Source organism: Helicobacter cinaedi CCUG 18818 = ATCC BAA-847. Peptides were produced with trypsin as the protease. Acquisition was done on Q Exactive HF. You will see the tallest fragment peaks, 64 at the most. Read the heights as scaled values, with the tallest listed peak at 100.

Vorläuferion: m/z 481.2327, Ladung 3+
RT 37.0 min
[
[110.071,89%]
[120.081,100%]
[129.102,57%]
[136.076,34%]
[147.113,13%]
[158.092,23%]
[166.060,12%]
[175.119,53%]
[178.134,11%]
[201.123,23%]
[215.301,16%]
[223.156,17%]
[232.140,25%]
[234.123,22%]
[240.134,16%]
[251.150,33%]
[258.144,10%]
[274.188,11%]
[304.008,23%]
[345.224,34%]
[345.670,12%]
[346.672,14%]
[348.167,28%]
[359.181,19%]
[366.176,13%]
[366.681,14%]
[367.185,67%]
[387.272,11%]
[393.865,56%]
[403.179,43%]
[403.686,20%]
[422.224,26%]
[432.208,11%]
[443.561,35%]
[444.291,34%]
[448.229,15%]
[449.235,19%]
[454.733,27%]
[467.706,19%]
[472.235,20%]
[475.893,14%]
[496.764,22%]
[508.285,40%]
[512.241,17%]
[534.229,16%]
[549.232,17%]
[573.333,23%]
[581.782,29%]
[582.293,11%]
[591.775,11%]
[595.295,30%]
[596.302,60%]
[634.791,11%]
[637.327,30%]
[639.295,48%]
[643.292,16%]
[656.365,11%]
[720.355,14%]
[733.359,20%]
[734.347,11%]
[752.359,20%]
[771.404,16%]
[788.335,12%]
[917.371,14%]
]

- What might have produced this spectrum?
  FDRDRDEYIGR (0.99)

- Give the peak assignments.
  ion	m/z
y1	175.12
y2	232.14
y3	345.22
y4	508.29
y5	637.33
y6	752.36
y7(2+)	454.73
y8(2+)	512.24
y9(3+)	393.87
y10(3+)	432.21
b4	534.23
b5(2+)	345.67
b6(2+)	403.18
b7(2+)	467.71
b8(2+)	549.23
y1-NH3	158.09
y6-H2O	734.35
y9-NH3(2+)	581.78
y10-NH3(2+)	639.30
b6-NH3	788.34
b7-NH3	917.37
F immonium	120.08
Y immonium	136.08